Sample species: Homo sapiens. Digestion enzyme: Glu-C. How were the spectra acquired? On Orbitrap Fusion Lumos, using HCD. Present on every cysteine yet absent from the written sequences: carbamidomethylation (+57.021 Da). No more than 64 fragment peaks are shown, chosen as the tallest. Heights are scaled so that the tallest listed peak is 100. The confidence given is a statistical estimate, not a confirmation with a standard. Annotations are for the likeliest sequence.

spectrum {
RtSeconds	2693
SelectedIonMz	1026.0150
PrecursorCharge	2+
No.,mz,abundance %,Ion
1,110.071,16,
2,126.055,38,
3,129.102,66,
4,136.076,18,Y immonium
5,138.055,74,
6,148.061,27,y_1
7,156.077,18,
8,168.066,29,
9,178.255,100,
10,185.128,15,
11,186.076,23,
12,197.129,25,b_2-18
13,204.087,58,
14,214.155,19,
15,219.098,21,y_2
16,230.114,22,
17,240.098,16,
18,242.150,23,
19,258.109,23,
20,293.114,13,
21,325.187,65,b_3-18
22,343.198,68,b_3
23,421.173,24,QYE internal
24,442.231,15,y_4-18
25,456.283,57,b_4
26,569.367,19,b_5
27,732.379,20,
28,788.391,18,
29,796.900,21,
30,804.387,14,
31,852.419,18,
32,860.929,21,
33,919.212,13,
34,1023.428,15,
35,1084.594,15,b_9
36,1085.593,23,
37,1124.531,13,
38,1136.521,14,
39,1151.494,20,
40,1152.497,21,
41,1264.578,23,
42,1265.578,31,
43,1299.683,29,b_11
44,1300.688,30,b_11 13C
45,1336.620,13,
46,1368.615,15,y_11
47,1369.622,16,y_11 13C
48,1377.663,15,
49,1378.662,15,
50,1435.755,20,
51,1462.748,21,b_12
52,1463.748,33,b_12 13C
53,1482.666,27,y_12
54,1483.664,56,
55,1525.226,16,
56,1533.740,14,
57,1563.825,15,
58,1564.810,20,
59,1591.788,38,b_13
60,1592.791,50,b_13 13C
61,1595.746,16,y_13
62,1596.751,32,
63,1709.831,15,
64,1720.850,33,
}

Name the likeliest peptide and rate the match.
LTQLLNNMRSQYEQLAE, confident, 99%

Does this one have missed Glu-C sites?
Cleavage was missed after E13, for a total of 1.

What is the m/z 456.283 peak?
m/z 456.283 is b_4: the first 4 residues (LTQL), charge 1+.

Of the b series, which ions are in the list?
b3, b4, b5, b9, b11, b12 and b13.

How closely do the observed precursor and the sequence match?
Error in ppm: +0.1 (calculated m/z 1026.0149).